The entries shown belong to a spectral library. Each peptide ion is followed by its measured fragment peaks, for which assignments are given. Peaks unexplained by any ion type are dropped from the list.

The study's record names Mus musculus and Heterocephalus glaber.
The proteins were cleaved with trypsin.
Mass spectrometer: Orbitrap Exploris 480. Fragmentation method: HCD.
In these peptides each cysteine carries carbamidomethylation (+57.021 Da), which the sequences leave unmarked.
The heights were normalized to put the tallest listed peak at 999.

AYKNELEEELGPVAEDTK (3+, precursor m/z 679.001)
[129.102:292][y1-H2O] [130.086:71][y1-NH3] [136.076:178][imm Y] [155.083:97][internal-GP] [169.134:104][internal-PV-CO] [197.127:93][internal-PV] [207.113:242][a2] [241.083:88][internal-EE-H2O] [248.161:340][y2] [259.093:168][internal-EE]
[363.190:135][y3] [380.197:350][y7++] [474.223:78][y4-H2O] [489.234:67][b8++] [492.232:176][y4] [512.235:212][internal-PVAED] [563.268:634][y5] [606.292:172][b5] [662.342:232][y6] [719.368:138][b6]
[759.388:707][y7] [816.413:999][y8] [848.416:196][b7] [929.500:254][y9] [949.469:75][a8] [960.426:72][b8-NH3] [977.467:155][b8] [1058.557:73][y10] [1088.484:70][b9-H2O] [1106.485:213][b9]
P(correct): 99%

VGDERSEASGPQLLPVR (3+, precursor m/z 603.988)
[129.103:178][a2] [155.081:92][internal-GP] [175.119:281][y1] [226.120:250][internal-PQ] [283.140:76][internal-GPQ] [339.203:79][internal-PQL] [354.216:154][y3-NH3] [371.241:882][y3] [403.250:261][y7-NH3++] [411.762:354][y7++]
[484.324:715][y4] [485.717:102][b10-H2O++] [494.723:80][b10++] [543.255:67][b11++] [597.408:999][y5] [708.439:299][y6-NH3] [725.467:389][y6] [769.923:201][y14++] [773.345:185][b7] [822.519:190][y7]
[827.434:69][y15++] [844.382:196][b8] [847.429:96][y16-NH3++] [855.948:373][y16++] [913.413:102][b9-H2O] [931.409:308][b9] [988.436:887][b10] [1213.545:167][b12]
P(correct): 99%

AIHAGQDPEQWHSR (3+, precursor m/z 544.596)
[110.071:700][imm H] [157.134:225][a2] [159.092:186][imm W] [175.119:205][y1] [181.109:110][internal-HA-CO] [199.108:87][internal-PE-CO] [209.104:270][internal-HA] [227.103:180][internal-PE] [262.151:348][y2] [304.177:150][b3-H2O]
[322.188:668][b3] [348.173:119][y5-H2O++] [348.665:179][y5-NH3++] [355.163:117][internal-PEQ] [372.151:90][internal-AGQD] [393.224:210][b4] [399.209:705][y3] [461.221:165][y7-H2O++] [461.716:172][y7-NH3++] [470.227:911][y7++]
[483.221:223][y12+++] [578.305:220][b6] [585.289:999][y4] [693.332:858][b7] [696.319:257][y5-NH3] [713.346:944][y5] [724.326:107][y12++] [825.371:127][y6-NH3] [842.393:382][y6] [939.444:677][y7]
[1047.478:119][b10] [1054.469:111][y8]
P(correct): 99%